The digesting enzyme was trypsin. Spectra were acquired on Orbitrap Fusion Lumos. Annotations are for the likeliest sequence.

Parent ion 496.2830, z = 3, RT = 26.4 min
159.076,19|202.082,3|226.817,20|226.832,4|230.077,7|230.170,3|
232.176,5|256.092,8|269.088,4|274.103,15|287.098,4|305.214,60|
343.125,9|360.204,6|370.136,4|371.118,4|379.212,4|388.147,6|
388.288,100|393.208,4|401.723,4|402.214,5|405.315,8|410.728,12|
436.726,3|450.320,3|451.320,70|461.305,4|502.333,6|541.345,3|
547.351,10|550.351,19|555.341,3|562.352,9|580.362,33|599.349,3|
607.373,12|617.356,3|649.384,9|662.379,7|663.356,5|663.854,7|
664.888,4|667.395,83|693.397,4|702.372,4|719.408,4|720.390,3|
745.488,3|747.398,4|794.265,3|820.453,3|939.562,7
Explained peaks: 451.320 is y1+ +K[TMTpro]; 580.362 is y2+ +E; 667.395 is y3+ +S; 550.351 is y4++ +K[TMTpro]; 607.373 is y5++ +N; 664.888 is y6++ +D; 693.397 is y7++ +G; 159.076 is b2+ +TG; 274.103 is b3+ +D; 388.147 is b4+ +N; 820.453 is b5+ +K[TMTpro]; 410.728 is b5++; 562.352 is y2-H2O+; 649.384 is y3-H2O+; 541.345 is y4-H2O++; 256.092 is b3-H2O+; 370.136 is b4-H2O+; 371.118 is b4-NH3+; 401.723 is b5-H2O++; 402.214 is b5-NH3++; 202.082 is internal DN-CO; 230.077 is internal DN; 287.098 is internal GDN; 547.351 is internal NK[TMTpro]; 662.379 is internal DNK[TMTpro]; 305.214 is whole tag
Call: TGDNK[TMTpro]SEK[TMTpro] 99%
Modifications: a TMTpro tag on K5 and a TMTpro tag on K8 | Formula: C50[13C]14H109N13[15N]4O22 | Calculated monoisotopic mass: 1485.8284 Da | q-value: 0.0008 | Observed mass: 1485.827 Da | Residues whose order the peaks leave open: none